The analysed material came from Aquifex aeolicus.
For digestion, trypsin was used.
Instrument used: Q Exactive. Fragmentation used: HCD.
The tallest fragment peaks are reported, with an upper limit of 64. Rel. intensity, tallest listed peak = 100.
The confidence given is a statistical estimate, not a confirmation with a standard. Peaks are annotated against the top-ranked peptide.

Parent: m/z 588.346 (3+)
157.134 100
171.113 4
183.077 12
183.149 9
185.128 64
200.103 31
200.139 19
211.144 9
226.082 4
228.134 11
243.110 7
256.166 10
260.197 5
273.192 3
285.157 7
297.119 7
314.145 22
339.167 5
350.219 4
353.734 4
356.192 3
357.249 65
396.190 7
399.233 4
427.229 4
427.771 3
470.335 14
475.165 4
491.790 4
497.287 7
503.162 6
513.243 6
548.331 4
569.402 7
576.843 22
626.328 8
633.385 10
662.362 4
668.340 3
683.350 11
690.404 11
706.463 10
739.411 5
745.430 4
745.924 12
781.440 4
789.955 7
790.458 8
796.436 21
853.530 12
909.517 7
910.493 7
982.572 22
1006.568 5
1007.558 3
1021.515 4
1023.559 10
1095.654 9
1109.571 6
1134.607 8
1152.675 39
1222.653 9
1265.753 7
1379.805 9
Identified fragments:
  260.20 y2
  357.25 y3
  470.34 y4
  569.40 y5
  706.46 y6
  353.73 y6^2+
  853.53 y7
  982.57 y8
  491.79 y8^2+
  1095.65 y9
  548.33 y9^2+
  1152.68 y10
  576.84 y10^2+
  1265.75 y11
  633.39 y11^2+
  1379.81 y12
  690.40 y12^2+
  789.96 y14^2+
  185.13 b2
  256.17 b3
  910.49 b9
  745.43 y13-H2O^2+
  745.92 y13-NH3^2+
  781.44 y14-NH3^2+
  157.13 a2
  171.11 LG internal
  183.15 IP-CO internal
  200.10 AQ internal
  200.14 NL-CO internal
  211.14 IP internal
  228.13 NL internal
  243.11 QN internal
  285.16 NLG internal
  314.15 AQN internal
  350.22 HVI internal
  356.19 QNL internal
  427.23 LAQN internal
  497.29 FHVI internal
  513.24 EFHV internal
  790.46 y14^2+ M+1
Peptide call: ALAQNLGIEFHVIPIK
Probability: 0.99
Modifications: none
Explained intensity: 79%
Bonds covered: 13 of 15
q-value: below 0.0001
Protein: Glutamine-dependent NAD(+) synthetase (nadE, O67091)
Measured neutral mass: 1762.016 Da
Order taken from the database: A1-L2, I15-K16